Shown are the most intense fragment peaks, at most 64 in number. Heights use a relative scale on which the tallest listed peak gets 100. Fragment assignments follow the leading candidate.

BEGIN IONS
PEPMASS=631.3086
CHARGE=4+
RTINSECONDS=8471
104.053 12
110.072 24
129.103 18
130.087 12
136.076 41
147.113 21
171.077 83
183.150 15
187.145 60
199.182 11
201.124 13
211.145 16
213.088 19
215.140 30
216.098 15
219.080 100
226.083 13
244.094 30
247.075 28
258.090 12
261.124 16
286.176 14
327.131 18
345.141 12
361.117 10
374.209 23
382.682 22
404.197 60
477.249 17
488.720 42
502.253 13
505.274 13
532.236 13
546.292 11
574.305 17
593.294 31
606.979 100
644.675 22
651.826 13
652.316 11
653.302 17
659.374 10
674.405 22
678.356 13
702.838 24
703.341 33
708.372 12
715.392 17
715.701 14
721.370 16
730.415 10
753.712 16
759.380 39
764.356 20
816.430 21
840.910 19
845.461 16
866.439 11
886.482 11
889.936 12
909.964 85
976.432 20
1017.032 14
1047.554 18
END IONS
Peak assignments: [(606.979, "y16^3"), (219.080, "a2"), (909.964, "y16^2"), (187.145, "internal-TL-CO"), (404.197, "y3"), (759.380, "y20^3"), (703.341, "y6"), (215.140, "internal-TL"), (244.094, "internal-NE"), (247.075, "b2"), (110.072, "imm(H)"), (644.675, "y17^3"), (816.430, "y7"), (147.113, "y1"), (213.088, "internal-PD"), (129.103, "y1-H2O"), (327.131, "internal-NET-H2O"), (477.249, "y8^2"), (574.305, "y5"), (721.370, "y19^3"), (211.145, "internal-LP"), (216.098, "internal-NE-CO"), (183.150, "internal-LP-CO"), (1017.032, "y18^2"), (226.083, "internal-NE-H2O"), (678.356, "y18^3"), (104.053, "imm(M)"), (345.141, "internal-NET"), (258.090, "internal-PC[Carbamidomethyl]"), (130.087, "y1-NH3"), (361.117, "b3")]
Suggested sequence: DMNETLPGERPDTIHLEGLPC[Carbamidomethyl]K
Reliability: very high
PTMs: carbamidomethylation on C21; Chemical formula: C106H172N30O37S2; Bond coverage: 11 of 21; Protein's organism: Homo sapiens; Order taken from the database: D1-M2, P7-I14, G18-L19, P20-C21

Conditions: Sample source (organism): Homo sapiens. The protein sample was treated with trypsin for digestion. Fragmentation was carried out by HCD.